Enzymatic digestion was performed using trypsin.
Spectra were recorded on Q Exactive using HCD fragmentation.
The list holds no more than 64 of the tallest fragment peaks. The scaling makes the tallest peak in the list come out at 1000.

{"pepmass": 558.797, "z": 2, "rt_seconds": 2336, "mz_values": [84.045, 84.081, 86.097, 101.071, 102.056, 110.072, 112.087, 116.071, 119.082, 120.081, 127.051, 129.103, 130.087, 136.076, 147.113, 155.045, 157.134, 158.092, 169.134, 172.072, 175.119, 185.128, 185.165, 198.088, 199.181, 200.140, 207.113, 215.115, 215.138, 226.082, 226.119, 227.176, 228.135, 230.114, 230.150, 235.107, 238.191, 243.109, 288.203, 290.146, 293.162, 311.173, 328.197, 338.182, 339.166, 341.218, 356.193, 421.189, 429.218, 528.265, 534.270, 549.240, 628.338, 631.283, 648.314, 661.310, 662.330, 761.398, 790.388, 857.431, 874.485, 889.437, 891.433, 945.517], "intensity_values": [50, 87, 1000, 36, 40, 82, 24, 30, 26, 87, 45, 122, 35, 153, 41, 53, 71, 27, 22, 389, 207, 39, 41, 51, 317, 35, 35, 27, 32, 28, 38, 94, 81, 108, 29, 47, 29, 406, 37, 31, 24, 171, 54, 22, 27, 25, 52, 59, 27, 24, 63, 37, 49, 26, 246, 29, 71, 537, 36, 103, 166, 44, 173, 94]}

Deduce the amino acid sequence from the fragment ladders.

Taking the precursor at m/z 558.797 with its charge of 2+, we get a neutral mass of 1115.579 Da.

We read the y series from the C-terminus, starting from water plus a proton (19.018):
y1 175.119: +156.101 = R
y2 290.146: +115.027 = D
y3 421.189: +131.043 = M
y4 534.270: +113.081 = L/I
y5 648.314: +114.044 = N
y6 761.398: +113.084 = L/I
y7 874.485: +113.087 = L/I
y8 945.517: +71.032 = A
Delta (MH+ - last y): 171.07 = a mass that would fit G + N

b ladder as read from the N-terminus, with a proton (1.007) as the base:
b2 172.072: +171.065 = a mass that would fit G + N
b3 243.109: +71.037 = A
b4 356.193: +113.084 = L/I

Together the steps give <171.065>ALLNLMDR, with each open stretch written as its mass. I and L are not distinguished.

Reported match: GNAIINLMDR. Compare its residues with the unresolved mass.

171.065 = GN (calculated 171.064)
The peptide's calculated mass is 1115.576 Da.

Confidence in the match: very high
Ions assigned:
mz,ion
175.119,y(1)+
290.146,y(2)+
421.189,y(3)+
534.270,y(4)+
648.314,y(5)+
761.398,y(6)+
874.485,y(7)+
945.517,y(8)+
172.072,b(2)+
243.109,b(3)+
356.193,b(4)+
158.092,y(1)-NH3+
631.283,y(5)-NH3+
155.045,b(2)-NH3+
226.082,b(3)-NH3+
338.182,b(4)-H2O+
339.166,b(4)-NH3+
215.115,a(3)+
328.197,a(4)+
157.134,internal AI-CO
185.128,internal AI
199.181,internal II-CO
200.140,internal IN-CO
227.176,internal II
228.135,internal IN
341.218,internal IIN
86.097,imm. L/I
112.087,imm. R-NH3